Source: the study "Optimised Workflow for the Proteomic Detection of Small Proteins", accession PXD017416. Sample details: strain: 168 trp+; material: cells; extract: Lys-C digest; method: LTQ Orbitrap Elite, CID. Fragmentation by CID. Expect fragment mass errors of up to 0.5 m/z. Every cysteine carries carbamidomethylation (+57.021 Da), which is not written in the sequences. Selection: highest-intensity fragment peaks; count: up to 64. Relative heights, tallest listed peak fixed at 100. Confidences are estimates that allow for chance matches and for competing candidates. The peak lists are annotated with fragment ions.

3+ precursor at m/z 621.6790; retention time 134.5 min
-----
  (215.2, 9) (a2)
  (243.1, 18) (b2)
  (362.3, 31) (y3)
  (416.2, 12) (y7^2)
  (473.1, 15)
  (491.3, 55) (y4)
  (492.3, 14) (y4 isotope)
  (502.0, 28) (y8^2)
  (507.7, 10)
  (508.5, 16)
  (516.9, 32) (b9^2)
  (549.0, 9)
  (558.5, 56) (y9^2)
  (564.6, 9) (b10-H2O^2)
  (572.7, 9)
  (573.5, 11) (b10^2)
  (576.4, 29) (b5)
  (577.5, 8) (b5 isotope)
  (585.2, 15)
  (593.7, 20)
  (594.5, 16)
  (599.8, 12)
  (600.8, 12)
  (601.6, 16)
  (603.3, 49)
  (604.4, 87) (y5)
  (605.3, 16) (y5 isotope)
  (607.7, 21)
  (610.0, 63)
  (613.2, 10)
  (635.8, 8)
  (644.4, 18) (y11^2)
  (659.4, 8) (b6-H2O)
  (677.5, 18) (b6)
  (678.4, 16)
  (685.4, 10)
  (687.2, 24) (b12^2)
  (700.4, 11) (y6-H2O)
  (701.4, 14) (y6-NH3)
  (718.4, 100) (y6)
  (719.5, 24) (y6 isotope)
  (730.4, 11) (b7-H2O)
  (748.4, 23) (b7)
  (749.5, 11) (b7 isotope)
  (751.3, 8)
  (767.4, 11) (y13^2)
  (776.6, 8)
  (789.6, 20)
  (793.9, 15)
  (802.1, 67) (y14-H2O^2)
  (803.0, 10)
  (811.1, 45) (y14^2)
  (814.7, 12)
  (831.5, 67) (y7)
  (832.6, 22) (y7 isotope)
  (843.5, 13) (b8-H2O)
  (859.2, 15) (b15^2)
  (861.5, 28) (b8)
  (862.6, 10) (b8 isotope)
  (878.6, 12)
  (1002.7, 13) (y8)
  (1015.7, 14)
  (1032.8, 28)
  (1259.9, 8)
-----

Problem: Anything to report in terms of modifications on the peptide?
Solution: Yes. Mods: carbamylation on K9.

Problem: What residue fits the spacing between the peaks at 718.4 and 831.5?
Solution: The residue mass of leucine or isoleucine (L/I) is 113.1, which matches the gap of 113.1.

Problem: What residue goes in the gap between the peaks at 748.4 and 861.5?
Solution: For a gap of 113.1, the match is leucine or isoleucine (L/I), with residue mass 113.1.

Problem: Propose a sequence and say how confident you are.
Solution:
#1 LESFVTALK[Carbamyl]LNLENTK (very likely, 90%)

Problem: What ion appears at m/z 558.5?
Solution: The ion y9^2 gives the peak at m/z 558.5; it corresponds to the last 9 residues (LKLNLENTK), charge 2+.